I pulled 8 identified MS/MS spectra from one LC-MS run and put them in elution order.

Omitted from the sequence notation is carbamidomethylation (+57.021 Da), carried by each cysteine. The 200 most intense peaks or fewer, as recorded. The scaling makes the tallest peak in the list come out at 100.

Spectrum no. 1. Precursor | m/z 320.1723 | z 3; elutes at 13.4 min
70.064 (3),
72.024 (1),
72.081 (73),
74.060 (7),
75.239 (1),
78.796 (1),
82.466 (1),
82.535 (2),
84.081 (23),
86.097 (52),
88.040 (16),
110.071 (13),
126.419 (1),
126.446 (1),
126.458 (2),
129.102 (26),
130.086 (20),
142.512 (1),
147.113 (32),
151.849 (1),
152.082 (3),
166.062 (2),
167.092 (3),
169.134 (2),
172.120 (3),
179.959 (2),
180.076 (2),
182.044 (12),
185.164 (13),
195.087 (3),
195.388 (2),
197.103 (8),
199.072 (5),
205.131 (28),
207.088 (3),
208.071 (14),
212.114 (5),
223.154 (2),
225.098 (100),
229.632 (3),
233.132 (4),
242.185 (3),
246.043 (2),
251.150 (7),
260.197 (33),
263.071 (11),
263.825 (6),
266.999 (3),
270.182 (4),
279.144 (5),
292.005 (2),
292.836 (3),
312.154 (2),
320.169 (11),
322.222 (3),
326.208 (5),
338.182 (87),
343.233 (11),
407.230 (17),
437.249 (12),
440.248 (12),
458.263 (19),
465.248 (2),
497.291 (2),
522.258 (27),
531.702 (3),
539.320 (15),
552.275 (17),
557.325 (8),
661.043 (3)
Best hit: SHLVDM[+15.9949]LK (almost certain, 99%)
Explained peaks: b(2) 225.098, b(3) 338.182, imm(V) 72.081, imm(L/I) 86.097, y(2) 260.197, y(1) 147.113, y(4) 522.258, y(1)-H2O 129.102, imm(K-NH3) 84.081, y(1)-NH3 130.086, y(4)-CH4SO 458.263, b(5) 552.275, y(3) 407.230, imm(D) 88.040, imm(H) 110.071, b(4) 437.249, parent+++ 320.169, int DM[+15.9949] 263.071, y(3)-CH4SO 343.233, a(2) 197.103, y(5)-CH4SO 557.325, int HL 251.150, y(1)++ 74.060, b(2)-H2O 207.088, y(2)-H2O 242.185, int HLVD 465.248, int HL-CO 223.154

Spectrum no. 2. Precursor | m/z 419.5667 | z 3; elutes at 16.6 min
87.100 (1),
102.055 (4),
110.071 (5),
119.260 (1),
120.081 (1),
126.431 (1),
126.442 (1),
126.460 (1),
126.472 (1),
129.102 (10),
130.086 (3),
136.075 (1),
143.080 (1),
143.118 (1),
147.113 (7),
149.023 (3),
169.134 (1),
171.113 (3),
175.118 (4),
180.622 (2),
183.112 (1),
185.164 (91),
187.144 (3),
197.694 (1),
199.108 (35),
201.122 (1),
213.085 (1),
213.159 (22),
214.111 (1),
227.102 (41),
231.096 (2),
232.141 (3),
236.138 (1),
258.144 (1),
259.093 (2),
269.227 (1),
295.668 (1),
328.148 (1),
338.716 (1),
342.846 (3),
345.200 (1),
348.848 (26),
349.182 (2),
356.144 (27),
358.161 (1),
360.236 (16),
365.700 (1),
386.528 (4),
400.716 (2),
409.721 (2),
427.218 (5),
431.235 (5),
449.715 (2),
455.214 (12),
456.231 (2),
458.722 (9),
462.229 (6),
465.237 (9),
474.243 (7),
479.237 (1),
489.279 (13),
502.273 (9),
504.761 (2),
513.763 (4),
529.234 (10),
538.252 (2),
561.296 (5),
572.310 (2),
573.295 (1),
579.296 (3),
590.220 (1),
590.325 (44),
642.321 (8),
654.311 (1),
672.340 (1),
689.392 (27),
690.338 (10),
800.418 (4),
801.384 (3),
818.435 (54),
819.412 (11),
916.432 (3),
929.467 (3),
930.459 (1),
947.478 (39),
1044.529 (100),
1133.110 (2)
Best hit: VLPEEVTEGRK (almost certain, 99%)
Explained peaks: y(9) 1044.529, a(2) 185.164, y(7) 818.435, y(5) 590.325, int PE 227.102, y(8) 947.478, int PE-CO 199.108, int PEE 356.144, y(6) 689.392, y(9)+++ 348.848, b(2) 213.159, y(3) 360.236, y(4) 489.279, int PEEV 455.214, y(1)-H2O 129.102, y(8)-H2O++ 465.237, y(1) 147.113, y(8)++ 474.243, y(7)-H2O 800.418, imm(E) 102.055, y(9)-H2O++ 513.763, y(8)-H2O 929.467, y(1)-NH3 130.086, y(7)++ 409.721, y(9)+++ 13C 349.182, y(5)-H2O 572.310, y(7)-H2O++ 400.716, y(3)++ 180.622, int EE 259.093, int TE 231.096, y(5)++ 295.668, int VT 201.122, y(8)-NH3 930.459, y(4)-H2O++ 236.138, y(6)++ 345.200, int VT-H2O 183.112, int TE-H2O 213.085, y(5)-NH3 573.295, int EEV 358.161

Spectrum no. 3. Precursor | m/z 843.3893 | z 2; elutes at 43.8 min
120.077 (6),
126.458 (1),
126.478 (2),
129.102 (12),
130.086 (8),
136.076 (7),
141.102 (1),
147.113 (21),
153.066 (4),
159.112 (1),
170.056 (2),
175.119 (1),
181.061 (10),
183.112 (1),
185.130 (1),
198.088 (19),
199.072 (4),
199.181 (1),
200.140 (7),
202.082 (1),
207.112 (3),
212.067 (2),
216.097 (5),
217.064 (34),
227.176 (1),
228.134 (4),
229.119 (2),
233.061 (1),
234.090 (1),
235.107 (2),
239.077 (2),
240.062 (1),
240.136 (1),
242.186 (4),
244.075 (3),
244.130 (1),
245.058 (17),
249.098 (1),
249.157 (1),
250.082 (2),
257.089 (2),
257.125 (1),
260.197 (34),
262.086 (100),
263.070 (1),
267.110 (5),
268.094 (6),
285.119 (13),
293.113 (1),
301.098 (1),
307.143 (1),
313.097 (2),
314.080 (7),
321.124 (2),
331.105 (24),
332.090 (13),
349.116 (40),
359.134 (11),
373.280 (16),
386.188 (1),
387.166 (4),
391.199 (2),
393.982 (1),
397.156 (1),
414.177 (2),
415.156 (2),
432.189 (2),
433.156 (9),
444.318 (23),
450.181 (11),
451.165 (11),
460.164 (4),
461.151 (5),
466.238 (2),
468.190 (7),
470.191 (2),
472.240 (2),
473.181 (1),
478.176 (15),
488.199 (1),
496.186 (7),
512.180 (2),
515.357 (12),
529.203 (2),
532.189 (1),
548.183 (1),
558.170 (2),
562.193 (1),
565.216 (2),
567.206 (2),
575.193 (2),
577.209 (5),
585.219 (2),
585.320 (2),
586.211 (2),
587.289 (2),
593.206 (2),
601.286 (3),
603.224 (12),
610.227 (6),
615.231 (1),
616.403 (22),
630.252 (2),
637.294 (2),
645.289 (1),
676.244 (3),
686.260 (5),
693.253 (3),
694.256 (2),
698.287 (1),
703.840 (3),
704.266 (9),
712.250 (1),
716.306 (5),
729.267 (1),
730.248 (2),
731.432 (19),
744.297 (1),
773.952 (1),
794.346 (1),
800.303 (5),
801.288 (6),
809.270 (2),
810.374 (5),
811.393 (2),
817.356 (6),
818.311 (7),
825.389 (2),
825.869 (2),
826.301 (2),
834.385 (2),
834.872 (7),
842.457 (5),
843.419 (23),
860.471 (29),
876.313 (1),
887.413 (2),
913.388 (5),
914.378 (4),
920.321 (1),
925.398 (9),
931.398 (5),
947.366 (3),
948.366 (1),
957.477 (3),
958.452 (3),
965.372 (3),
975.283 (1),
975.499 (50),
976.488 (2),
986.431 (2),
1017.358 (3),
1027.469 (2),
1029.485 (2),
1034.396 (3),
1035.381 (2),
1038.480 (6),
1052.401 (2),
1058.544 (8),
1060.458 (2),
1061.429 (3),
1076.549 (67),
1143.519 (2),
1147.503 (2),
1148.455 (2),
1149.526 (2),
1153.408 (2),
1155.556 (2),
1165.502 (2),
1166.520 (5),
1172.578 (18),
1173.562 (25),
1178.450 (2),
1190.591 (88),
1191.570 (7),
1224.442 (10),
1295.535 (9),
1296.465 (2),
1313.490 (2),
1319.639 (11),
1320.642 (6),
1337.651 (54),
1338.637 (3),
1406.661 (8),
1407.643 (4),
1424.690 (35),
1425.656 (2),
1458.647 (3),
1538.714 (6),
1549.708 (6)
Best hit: NLYEQIDTQYNER (highly likely, 85%); else anything else (less likely, 15%)
Explained peaks: y(7) 925.398, parent-NH3++ 834.872, imm(Y) 136.076, a(2) 200.140, y(8) 1038.480, y(6) 810.374, b(2) 228.134, y(11) 1458.647, b(3) 391.199, y(9)-NH3 1149.526, parent-H2O++ 834.385, y(1) 175.119

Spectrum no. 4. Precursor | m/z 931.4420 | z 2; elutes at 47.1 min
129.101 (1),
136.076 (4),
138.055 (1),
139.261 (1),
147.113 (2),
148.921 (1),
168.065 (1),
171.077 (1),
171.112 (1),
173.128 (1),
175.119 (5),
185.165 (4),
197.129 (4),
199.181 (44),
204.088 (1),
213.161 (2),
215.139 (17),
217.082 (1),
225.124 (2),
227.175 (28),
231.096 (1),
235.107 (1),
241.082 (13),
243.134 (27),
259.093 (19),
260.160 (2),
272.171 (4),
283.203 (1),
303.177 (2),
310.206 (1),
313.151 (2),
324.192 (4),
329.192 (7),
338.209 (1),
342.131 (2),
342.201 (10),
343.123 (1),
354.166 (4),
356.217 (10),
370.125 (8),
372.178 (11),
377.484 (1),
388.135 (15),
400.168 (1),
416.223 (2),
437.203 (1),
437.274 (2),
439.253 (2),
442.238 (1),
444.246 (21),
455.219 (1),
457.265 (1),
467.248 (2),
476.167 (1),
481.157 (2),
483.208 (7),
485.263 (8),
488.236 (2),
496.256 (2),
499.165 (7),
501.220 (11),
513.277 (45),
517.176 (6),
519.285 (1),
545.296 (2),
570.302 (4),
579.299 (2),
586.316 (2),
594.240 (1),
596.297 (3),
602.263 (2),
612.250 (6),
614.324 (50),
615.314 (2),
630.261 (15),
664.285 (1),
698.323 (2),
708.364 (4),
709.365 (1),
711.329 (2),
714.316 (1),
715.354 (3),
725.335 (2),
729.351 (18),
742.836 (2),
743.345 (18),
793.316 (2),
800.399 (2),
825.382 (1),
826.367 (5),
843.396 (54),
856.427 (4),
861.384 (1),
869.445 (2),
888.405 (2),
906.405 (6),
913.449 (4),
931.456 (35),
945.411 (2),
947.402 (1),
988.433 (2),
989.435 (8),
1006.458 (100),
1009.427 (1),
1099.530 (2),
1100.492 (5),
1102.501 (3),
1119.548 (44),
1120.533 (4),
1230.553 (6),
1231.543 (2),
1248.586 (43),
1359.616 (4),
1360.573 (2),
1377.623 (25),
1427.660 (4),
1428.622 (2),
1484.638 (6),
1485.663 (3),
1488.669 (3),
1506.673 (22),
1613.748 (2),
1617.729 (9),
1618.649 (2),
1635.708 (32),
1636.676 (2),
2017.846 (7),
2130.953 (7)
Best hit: IIEEEELYNDTPSGPR (almost certain, 99%)
Explained peaks: y(9) 1006.458, y(8) 843.396, y(6) 614.324, y(5) 513.277, a(2) 199.181, y(10) 1119.548, y(14) 1635.708, b(2) 227.175, int IE 243.134, y(12) 1377.623, y(13) 1506.673, int EE 259.093, y(7) 729.351, b(6) 743.345, int IE-CO 215.139, int EEE 388.135, int EE-H2O 241.082, int IEE 372.178, int IEEE 501.220, b(3) 356.217, int EEE-H2O 370.125, b(4) 485.263, y(9)-NH3 989.435, y(3) 329.192, b(10)-H2O 1230.553, int EEEE 517.176, y(8)-NH3 826.367, y(1) 175.119, b(7) 856.427, y(2) 272.171, imm(Y) 136.076, y(12)-H2O 1359.616, int IEE-H2O 354.166, y(13)-H2O 1488.669, a(6) 715.354, b(5)-H2O 596.297, y(10)-NH3 1102.501, b(6)-H2O 725.335, y(5)-NH3 496.256, y(4) 416.223, b(4)-H2O 467.248, int IE-H2O 225.124, a(4) 457.265, y(8)-H2O 825.382, int EE-CO 231.096, b(3)-H2O 338.209, int DT 217.082

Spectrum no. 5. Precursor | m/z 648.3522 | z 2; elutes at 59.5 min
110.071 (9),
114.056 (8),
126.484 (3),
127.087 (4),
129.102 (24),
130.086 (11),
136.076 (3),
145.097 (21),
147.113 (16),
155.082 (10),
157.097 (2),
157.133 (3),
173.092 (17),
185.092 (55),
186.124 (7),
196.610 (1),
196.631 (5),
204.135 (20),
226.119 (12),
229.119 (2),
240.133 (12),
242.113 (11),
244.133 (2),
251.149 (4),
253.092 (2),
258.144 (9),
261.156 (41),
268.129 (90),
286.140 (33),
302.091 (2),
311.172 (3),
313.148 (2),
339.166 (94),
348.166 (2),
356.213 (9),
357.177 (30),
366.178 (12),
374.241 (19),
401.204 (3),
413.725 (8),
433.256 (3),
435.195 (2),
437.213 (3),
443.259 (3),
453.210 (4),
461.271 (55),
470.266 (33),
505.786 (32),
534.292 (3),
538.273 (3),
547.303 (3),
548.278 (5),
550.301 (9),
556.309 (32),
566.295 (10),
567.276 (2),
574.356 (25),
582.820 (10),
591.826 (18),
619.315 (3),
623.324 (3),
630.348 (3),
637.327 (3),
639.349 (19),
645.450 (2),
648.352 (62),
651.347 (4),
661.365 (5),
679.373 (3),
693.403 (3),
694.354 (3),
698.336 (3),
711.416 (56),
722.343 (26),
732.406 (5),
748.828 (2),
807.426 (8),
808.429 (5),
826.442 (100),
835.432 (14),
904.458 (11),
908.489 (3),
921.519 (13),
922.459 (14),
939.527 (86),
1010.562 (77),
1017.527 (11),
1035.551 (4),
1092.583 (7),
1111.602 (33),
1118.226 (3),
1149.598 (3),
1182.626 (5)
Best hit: [+42.0106]-AATALDHLSLGGK (almost certain, 99%)
Explained peaks: y(8) 826.442, b(4)-H2O 339.166, b(3)-H2O 268.129, y(9) 939.527, y(10) 1010.562, parent++ 648.352, y(7) 711.416, y(5) 461.271, b(2) 185.092, y(3) 261.156, b(5) 470.266, y(11) 1111.602, b(3) 286.140, y(11)++ 556.309, y(10)++ 505.786, b(4) 357.177, b(7) 722.343, y(6) 574.356, y(1)-H2O 129.102, int AT-CO 145.097, y(2) 204.135, y(4) 374.241, parent-H2O++ 639.349, y(12)++ 591.826, int AT 173.092, y(1) 147.113, b(8) 835.432, b(9) 922.459, y(9)-H2O 921.519, int LDH 366.178, b(10)-H2O 1017.527, y(1)-NH3 130.086, b(9)-H2O 904.458, int AT-H2O 155.082, b(12)-H2O++ 566.295, y(12)-H2O++ 582.820, y(7)++ 356.213, a(3) 258.144, imm(H) 110.071, y(8)++ 413.725, b(1) 114.056, b(11) 1092.583, y(2)-H2O 186.124, int HL 251.149, b(10) 1035.551, int DHLS 453.210, y(11)-H2O++ 547.303, int TALD 401.204, a(7) 694.354, int ALDH 437.213, b(12) 1149.598, y(7)-H2O 693.403, y(5)-H2O 443.259, y(3)-NH3 244.133, int DH 253.092, a(2) 157.097, b(6)-H2O 567.276, int LD 229.119

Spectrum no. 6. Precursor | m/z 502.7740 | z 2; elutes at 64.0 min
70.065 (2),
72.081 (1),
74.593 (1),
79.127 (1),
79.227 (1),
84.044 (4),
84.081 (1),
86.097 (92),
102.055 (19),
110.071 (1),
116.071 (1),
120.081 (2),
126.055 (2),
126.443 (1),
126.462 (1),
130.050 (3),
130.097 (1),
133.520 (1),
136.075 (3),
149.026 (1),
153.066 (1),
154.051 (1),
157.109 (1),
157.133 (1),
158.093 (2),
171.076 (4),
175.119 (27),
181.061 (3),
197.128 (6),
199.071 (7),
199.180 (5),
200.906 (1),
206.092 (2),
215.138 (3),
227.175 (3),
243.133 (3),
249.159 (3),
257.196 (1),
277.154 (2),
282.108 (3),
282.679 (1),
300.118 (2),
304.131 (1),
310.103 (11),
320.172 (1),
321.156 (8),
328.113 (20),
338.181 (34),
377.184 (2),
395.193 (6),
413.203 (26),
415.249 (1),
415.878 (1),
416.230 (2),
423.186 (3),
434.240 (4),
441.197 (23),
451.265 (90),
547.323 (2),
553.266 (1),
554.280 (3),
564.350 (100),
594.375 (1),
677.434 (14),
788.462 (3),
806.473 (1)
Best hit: [-17.0265]-QSEIILYR (almost certain, 99%)
Explained peaks: y(4) 564.350, imm(L/I) 86.097, y(3) 451.265, y(2) 338.181, y(1) 175.119, a(4) 413.203, b(4) 441.197, b(3) 328.113, imm(E) 102.055, y(5) 677.434, b(3)-H2O 310.103, y(2)-NH3 321.156, b(2) 199.071, int II-CO 199.180, a(1) 84.044, y(3)-NH3 434.240, a(2) 171.076, int II 227.175, b(5) 554.280, int EI 243.133, int LY-CO 249.159, b(2)-H2O 181.061, int EI-CO 215.138, b(4)-H2O 423.186, imm(Y) 136.075, y(6)-H2O 788.462, y(1)-NH3 158.093, int LY 277.154, y(4)-NH3 547.323, a(3) 300.118, y(6) 806.473, y(1)-H2O 157.109, y(4)++ 282.679, y(2)-H2O 320.172

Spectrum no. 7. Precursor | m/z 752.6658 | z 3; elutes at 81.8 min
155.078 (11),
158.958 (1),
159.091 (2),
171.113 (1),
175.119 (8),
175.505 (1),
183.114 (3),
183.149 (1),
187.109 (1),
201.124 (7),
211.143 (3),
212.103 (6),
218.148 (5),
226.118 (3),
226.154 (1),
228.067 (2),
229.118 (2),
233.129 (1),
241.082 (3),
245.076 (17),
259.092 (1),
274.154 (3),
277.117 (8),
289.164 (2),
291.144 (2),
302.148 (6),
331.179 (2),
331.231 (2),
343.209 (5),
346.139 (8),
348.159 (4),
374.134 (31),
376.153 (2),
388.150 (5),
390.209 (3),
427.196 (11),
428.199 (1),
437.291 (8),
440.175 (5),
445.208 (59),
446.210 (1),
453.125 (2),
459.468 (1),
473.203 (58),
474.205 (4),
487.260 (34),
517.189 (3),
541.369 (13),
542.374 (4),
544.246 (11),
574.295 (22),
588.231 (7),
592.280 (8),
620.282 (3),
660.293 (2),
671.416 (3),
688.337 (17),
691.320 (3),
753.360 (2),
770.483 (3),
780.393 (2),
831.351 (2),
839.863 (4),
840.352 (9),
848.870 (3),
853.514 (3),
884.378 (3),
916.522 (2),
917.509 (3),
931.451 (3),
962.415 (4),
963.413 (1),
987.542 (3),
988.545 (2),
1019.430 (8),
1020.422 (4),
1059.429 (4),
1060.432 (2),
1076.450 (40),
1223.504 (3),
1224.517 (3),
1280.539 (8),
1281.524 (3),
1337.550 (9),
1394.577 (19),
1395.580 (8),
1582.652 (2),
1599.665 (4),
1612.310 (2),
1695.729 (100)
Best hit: QDFVAPGFGGGFGGNCNSPTNR (almost certain, 99%)
Explained peaks: y(17) 1695.729, b(4)-NH3 473.203, y(10) 1076.450, y(4) 487.260, b(3)-NH3 374.134, y(5) 574.295, y(14) 1394.577, y(6) 688.337, b(5)-NH3 544.246, y(13) 1337.550, y(9) 1019.430, y(1) 175.119, y(14) 13C 1395.580, y(12) 1280.539, int PGF 302.148, y(8) 962.415, y(17)-NH3++ 839.863, y(10)-NH3 1059.429, b(4)-NH3 13C 474.205, y(11) 1223.504, y(11) 13C 1224.517, int APG 226.118, y(3) 390.209, y(2) 289.164, y(7)-NH3 831.351, y(10)-NH3 13C 1060.432, int VA 171.113, y(8) 13C 963.413

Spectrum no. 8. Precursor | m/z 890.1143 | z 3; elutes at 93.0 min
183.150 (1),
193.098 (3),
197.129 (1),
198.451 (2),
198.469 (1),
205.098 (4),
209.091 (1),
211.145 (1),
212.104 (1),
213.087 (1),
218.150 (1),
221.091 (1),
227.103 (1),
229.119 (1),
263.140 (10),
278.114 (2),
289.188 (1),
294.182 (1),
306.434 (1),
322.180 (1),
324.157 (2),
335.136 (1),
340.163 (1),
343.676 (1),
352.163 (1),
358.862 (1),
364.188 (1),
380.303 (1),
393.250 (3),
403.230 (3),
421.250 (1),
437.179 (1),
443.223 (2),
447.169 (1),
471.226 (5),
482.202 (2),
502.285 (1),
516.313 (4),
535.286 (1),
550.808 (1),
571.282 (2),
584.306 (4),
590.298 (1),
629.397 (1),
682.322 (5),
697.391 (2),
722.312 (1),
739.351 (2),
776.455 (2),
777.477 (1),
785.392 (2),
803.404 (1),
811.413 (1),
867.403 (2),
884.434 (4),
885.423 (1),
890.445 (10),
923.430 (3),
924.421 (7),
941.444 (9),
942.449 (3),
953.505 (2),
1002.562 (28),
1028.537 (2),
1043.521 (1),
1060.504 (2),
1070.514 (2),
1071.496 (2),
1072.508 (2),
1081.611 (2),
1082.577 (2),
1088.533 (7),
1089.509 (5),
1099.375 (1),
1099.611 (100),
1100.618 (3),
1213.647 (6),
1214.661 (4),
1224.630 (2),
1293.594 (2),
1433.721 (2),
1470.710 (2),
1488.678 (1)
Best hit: QPIVNM[+15.9949]GQGFFGYNPPEFILNAAK (almost certain, 99%)
Explained peaks: y(10) 1099.611, y(9) 1002.562, b(9) 941.444, b(9)-NH3 924.421, b(10) 1088.533, y(11) 1213.647, b(6)-NH3 682.322, int PPEF 471.226, b(8) 884.434, int PPEFI 584.306, y(11) 13C 1214.661, int GF 205.098, y(5) 516.313, int GY-CO 193.098, b(9)-H2O 923.430, y(10) 13C 1100.618, y(4) 403.230, b(9) 13C 942.449, y(10)-NH3 1082.577, b(10)-NH3 1071.496, int PPEFIL 697.391, y(7) 776.455, b(10)-NH3 13C 1072.508, int PPE 324.157, int FGYN 482.202, b(10)-H2O 1070.514, int YN 278.114, b(8)-NH3 867.403, b(7)-NH3 739.351, y(13) 1433.721, y(10)-H2O 1081.611, y(3) 289.188, int GYN 335.136, y(6) 629.397, b(4)-NH3 421.250, b(5)-NH3 535.286, int GFF 352.163, int PI-CO 183.150, int NP 212.104, int PE 227.103, int GY 221.091, y(2) 218.150, b(2)-NH3 209.091, b(3)-NH3 322.180, int PI 211.145

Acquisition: This one is from Sordaria macrospora. Sample details: strain: R19027 (wild type); genotype: wild type; genome: PRJNA391581; material: mycelium; time: 7 days; medium: BMM liquid medium; method: trypsin digestion, pH 8. The peptides come from proteins digested with trypsin.